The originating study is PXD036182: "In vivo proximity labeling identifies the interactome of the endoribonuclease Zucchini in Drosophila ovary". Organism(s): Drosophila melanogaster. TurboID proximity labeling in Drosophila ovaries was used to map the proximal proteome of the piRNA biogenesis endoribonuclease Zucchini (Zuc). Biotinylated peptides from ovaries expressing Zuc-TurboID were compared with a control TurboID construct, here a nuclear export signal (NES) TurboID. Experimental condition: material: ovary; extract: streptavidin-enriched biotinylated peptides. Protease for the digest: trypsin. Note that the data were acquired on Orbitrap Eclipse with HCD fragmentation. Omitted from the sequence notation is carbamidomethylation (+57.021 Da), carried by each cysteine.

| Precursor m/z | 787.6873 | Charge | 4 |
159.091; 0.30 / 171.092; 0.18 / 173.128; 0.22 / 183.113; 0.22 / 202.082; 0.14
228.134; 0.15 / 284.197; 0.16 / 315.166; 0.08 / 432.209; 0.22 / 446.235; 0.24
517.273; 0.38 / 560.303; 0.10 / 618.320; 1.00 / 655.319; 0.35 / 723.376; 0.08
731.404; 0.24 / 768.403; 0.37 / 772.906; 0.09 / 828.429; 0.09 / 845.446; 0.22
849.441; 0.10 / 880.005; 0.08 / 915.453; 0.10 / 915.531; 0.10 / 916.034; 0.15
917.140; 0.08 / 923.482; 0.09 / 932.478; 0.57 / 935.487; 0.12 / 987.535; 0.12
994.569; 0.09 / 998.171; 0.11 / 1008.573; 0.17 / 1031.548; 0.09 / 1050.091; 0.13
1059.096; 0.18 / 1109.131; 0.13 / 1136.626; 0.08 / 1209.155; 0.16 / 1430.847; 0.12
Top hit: LGLLLQHNKSNIVKEAAWTVSNITAGNQK
Probability: 90%
PTMs: none
Intensity explained: 59%
Cleavages seen: 11 of 28
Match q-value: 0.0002
Protein: Importin subunit alpha (Pen, P52295)
Protein positions: 329-357
Interpreted peaks:
159.091; 0.30 (imm. W) / 171.092; 0.18 (n/a) / 173.128; 0.22 (n/a) / 183.113; 0.22 (n/a) / 202.082; 0.14 (int. SN)
228.134; 0.15 (int. NI) / 284.197; 0.16 (b(3)) / 315.166; 0.08 (int. SNI) / 432.209; 0.22 (n/a) / 446.235; 0.24 (y(4))
517.273; 0.38 (y(5)) / 560.303; 0.10 (n/a) / 618.320; 1.00 (y(6)) / 655.319; 0.35 (n/a) / 723.376; 0.08 (n/a)
731.404; 0.24 (y(7)) / 768.403; 0.37 (n/a) / 772.906; 0.09 (n/a) / 828.429; 0.09 (n/a) / 845.446; 0.22 (y(8))
849.441; 0.10 (n/a) / 880.005; 0.08 (n/a) / 915.453; 0.10 (y(9)-NH3) / 915.531; 0.10 (b(17)^2) / 916.034; 0.15 (b(17)^2+i)
917.140; 0.08 (n/a) / 923.482; 0.09 (n/a) / 932.478; 0.57 (y(9)) / 935.487; 0.12 (n/a) / 987.535; 0.12 (n/a)
994.569; 0.09 (n/a) / 998.171; 0.11 (n/a) / 1008.573; 0.17 (b(18)^2) / 1031.548; 0.09 (y(10)) / 1050.091; 0.13 (b(19)-H2O^2)
1059.096; 0.18 (b(19)^2) / 1109.131; 0.13 (n/a) / 1136.626; 0.08 (n/a) / 1209.155; 0.16 (n/a) / 1430.847; 0.12 (b(13))